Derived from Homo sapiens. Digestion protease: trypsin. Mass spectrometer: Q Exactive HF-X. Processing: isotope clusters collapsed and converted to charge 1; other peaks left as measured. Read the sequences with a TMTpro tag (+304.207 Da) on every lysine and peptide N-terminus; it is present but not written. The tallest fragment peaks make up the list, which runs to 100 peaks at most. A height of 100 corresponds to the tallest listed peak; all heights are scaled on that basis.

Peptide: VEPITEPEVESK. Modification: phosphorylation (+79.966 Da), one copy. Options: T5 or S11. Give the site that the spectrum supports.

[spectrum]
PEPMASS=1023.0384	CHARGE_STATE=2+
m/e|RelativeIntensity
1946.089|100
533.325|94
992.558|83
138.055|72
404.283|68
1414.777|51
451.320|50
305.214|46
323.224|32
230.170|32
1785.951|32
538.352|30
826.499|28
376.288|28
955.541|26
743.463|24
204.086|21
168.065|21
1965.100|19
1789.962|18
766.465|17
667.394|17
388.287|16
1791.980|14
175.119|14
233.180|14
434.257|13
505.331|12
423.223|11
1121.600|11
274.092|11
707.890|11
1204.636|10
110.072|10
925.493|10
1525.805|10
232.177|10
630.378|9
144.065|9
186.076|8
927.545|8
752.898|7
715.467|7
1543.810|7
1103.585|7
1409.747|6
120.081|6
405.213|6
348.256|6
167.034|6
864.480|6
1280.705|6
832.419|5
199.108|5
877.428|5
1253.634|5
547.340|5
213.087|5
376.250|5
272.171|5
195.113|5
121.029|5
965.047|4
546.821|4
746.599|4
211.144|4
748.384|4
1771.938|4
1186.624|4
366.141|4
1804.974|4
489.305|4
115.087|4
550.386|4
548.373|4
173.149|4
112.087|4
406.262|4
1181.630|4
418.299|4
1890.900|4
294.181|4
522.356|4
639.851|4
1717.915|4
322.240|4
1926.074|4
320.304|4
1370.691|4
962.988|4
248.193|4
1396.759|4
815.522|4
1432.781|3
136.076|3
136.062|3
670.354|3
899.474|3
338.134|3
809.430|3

The site that agrees with y2+ at 538.352, y4+ at 766.465 and y6+ at 992.558 is T5 and not S11. The location is T5: VEPIT(+79.97)EPEVESK.

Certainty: 99%
Peak identities: [(451.320, "y1+"), (538.352, "y2+"), (667.394, "y3+"), (766.465, "y4+"), (992.558, "y6+"), (1121.600, "y7+"), (404.283, "b1+"), (533.325, "b2+"), (630.378, "b3+"), (743.463, "b4+"), (1103.585, "y7-H2O+"), (1204.636, "y8-H3PO4+"), (1414.777, "y10-H3PO4+"), (707.890, "y10-H3PO4++"), (1543.810, "y11-H3PO4+"), (826.499, "b5-H3PO4+"), (955.541, "b6-H3PO4+"), (1181.630, "b8-H3PO4+"), (1280.705, "b9-H3PO4+"), (1409.747, "b10-H3PO4+"), (376.288, "a1+"), (505.331, "a2+"), (715.467, "a4+"), (211.144, "int. PI"), (305.214, "whole tag")]